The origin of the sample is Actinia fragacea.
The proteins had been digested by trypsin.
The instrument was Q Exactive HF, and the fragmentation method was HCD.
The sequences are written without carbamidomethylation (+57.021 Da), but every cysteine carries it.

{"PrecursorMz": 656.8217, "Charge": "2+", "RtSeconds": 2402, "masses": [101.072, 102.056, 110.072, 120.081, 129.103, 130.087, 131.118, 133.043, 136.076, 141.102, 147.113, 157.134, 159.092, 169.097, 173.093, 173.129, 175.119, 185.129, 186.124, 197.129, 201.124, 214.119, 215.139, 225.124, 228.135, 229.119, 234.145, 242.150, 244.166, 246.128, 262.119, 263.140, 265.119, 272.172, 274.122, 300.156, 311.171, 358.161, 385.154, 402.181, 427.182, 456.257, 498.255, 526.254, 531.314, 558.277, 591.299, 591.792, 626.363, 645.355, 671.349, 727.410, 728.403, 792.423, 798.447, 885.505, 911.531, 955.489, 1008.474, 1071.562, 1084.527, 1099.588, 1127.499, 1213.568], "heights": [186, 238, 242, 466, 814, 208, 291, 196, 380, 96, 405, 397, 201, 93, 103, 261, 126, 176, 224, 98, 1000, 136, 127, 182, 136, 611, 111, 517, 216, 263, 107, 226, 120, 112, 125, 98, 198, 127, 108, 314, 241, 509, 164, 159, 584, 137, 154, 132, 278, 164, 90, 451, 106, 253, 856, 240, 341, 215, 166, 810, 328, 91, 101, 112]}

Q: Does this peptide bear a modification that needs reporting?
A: Modifications to report: none.

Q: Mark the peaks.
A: y1 +K at 147.113, y2 +S at 234.145, y5 +PSL at 531.314, y6 +N at 645.355, y7 +F at 792.423, y8 +Y at 955.489, y9 +E at 1084.527, y10 +E at 1213.568, b2 +VE at 229.119, b3 +E at 358.161, y1-H2O at 129.103, y1-NH3 at 130.087, a2 at 201.124, imm E at 102.056, imm F at 120.081, imm Y at 136.076

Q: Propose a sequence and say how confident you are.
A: VEEYFNPSLSK
Chance of being right: 90%

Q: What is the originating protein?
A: Ankyrin repeat domain-containing protein 13D-like (LOC116297790, A0A6P8IB23, Actinia tenebrosa), residues 355 to 365.

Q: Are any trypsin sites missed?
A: No missed cleavages.

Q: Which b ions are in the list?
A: b2 and b3.

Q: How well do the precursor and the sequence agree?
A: That is an error of -4.4 ppm, since the calculated m/z is 656.8246.